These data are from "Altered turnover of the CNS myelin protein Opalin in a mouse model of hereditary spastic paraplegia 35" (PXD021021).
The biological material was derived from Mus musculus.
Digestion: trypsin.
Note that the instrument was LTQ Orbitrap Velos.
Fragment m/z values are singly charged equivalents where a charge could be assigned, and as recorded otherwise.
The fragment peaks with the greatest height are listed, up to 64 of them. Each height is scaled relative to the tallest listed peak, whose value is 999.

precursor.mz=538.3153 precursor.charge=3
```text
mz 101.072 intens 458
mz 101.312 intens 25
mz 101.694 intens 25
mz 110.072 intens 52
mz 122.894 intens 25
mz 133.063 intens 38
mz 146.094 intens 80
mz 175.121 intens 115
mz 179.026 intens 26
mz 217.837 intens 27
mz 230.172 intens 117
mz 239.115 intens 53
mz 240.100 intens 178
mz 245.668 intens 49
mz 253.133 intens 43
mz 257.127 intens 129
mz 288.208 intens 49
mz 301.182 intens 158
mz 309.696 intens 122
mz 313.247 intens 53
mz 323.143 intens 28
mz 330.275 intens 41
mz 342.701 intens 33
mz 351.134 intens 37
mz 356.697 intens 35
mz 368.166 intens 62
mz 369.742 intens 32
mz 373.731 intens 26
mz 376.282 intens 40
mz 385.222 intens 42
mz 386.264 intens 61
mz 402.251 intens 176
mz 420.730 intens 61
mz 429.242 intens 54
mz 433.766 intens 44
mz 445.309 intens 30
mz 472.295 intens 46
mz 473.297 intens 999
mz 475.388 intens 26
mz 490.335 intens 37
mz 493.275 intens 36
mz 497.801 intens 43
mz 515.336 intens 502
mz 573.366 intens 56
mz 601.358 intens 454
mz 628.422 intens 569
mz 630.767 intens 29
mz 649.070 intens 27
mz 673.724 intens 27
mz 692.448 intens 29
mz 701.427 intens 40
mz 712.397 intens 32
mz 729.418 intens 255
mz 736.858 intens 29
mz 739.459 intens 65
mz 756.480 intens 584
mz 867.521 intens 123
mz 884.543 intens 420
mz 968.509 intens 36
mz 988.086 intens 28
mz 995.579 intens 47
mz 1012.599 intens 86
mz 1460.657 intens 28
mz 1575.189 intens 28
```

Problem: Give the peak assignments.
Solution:
| m/z | ion |
|---|---|
| 473.297 | b(2) |
| 756.480 | y(6) |
| 628.422 | y(5) |
| 515.336 | y(4) |
| 101.072 | immonium Q |
| 601.358 | b(3) |
| 884.543 | y(7) |
| 729.418 | b(4) |
| 402.251 | y(3) |
| 301.182 | b(3)++ |
| 257.127 | int QQ |
| 867.521 | y(7)-NH3 |
| 230.172 | whole tag |
| 175.121 | y(1) |
| 1012.599 | y(8) |
| 739.459 | y(6)-NH3 |
| 420.730 | b(5)-NH3++ |
| 573.366 | a(3) |
| 429.242 | b(5)++ |
| 288.208 | y(2) |
| 995.579 | y(8)-NH3 |
| 385.222 | y(3)-NH3 |
| 701.427 | a(4) |
| 968.509 | b(6)-NH3 |
| 493.275 | b(6)++ |
| 356.697 | b(4)-NH3++ |
| 712.397 | b(4)-NH3 |

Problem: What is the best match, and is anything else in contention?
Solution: {"DK[TMT6plex]QQQQLLNLR": 0.99}

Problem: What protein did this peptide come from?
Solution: 1-phosphatidylinositol 4,5-bisphosphate phosphodiesterase beta-1 (Plcb1, Q9Z1B3), residues 1010 to 1020 (not unique: other genes encoding it, 1).

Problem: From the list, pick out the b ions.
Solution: b2, b3, b4, b5 and b6.

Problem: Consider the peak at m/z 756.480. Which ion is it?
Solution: What appears at m/z 756.480 is y(6), namely the last 6 residues (QLLNLR), charge 1+.

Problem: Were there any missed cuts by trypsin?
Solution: 1 skipped, after K2.